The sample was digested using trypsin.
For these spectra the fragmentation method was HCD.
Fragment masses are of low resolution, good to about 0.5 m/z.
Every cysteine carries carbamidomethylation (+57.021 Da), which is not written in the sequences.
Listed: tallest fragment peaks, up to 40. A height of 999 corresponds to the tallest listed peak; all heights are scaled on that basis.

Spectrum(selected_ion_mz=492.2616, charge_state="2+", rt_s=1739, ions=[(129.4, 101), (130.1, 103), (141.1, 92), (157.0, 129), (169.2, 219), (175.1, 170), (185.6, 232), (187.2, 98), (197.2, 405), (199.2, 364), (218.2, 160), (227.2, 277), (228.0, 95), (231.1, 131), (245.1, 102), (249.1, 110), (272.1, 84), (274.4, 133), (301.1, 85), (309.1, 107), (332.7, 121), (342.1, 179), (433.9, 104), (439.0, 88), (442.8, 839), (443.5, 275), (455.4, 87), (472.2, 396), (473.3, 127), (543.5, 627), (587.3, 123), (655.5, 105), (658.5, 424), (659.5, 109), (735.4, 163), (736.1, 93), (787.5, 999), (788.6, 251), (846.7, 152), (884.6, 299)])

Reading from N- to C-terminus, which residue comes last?
Arginine, R.

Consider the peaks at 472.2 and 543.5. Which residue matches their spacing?
A difference of 71.3 is observed; it matches alanine (A), residue mass 71.0.

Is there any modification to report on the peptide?
None.

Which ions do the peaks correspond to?
a2	169.2
y1	175.1
b2	197.2
y2	274.4
y8(2+)	442.8
y4-NH3	455.4
y4	472.2
y4 iso1	473.3
y5	543.5
y6	658.5
y6 iso1	659.5
y7	787.5
y7 iso1	788.6
y8	884.6

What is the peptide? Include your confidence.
{"VPEDAPTVR": "99%"}

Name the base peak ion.
Peak m/z 787.5 -> y7: the last 7 residues (EDAPTVR), charge 1+.

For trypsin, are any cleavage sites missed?
It has none.